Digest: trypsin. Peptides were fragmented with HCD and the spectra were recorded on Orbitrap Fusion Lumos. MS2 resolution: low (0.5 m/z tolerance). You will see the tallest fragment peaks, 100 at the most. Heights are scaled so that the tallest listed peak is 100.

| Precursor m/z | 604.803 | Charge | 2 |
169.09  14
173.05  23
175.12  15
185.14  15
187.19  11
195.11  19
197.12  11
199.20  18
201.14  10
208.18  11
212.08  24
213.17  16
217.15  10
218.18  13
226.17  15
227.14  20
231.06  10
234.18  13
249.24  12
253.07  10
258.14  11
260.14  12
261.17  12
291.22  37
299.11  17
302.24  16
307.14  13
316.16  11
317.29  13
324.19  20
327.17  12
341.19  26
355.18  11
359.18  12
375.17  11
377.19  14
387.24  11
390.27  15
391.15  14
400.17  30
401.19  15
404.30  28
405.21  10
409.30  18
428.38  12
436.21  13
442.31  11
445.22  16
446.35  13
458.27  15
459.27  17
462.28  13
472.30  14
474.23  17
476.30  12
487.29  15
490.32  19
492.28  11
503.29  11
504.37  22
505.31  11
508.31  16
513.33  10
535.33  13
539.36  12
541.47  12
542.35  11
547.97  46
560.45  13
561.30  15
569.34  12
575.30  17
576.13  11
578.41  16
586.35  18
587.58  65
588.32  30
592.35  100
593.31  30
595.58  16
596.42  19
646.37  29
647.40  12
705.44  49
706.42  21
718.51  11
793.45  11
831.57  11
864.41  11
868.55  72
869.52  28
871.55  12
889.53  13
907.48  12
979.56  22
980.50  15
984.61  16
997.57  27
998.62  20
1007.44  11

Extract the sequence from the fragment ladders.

From precursor m/z 604.803 and charge 2+, the neutral mass comes to 1207.591 Da.

Stepping through the y ions from the C-terminus, beginning from water plus a proton (19.018):
y2 234.18: +215.16 = a gap consistent with K/Q + S, or N + T
y3 291.22: +57.04 = G
y4 404.30: +113.08 = L/I
y5 535.33: +131.03 = M
y6 592.35: +57.02 = G
y7 705.44: +113.09 = L/I
y8 868.55: +163.11 = Y
y9 997.57: +129.02 = E
End of the y ladder to MH+: 211.03 = a gap consistent with N + P

Beginning at a proton (1.007), read the b ions from the N-terminus:
b2 212.08: +211.07 = a gap consistent with N + P
b3 341.19: +129.11 = E

Sequence with mass gaps: (211.07 Da)EYLGMLG(215.16 Da). Leu and Ile weigh the same, so both are written L.

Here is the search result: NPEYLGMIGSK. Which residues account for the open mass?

NP weighs 211.096, for the gap of 211.07.
SK weighs 215.127, for the gap of 215.16.
Calculated mass 1207.591 Da; observed 1207.591 Da.

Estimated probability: 99%
Identified fragments: b2-NH3 (195.11) | b2 (212.08) | y2-NH3 (217.15) | y2 (234.18) | y3 (291.22) | b3-NH3 (324.19) | b3 (341.19) | y4-NH3 (387.24) | y4 (404.30) | y4 isotope (405.21) | a4 (476.30) | b4-NH3 (487.29) | y5 (535.33) | y10++ (547.97) | y6-NH3 (575.30) | y6 (592.35) | y6 isotope (593.31) | y7 (705.44) | y7 isotope (706.42) | y8 (868.55) | y8 isotope (869.52) | y9-H2O (979.56) | y9 (997.57) | y9 isotope (998.62)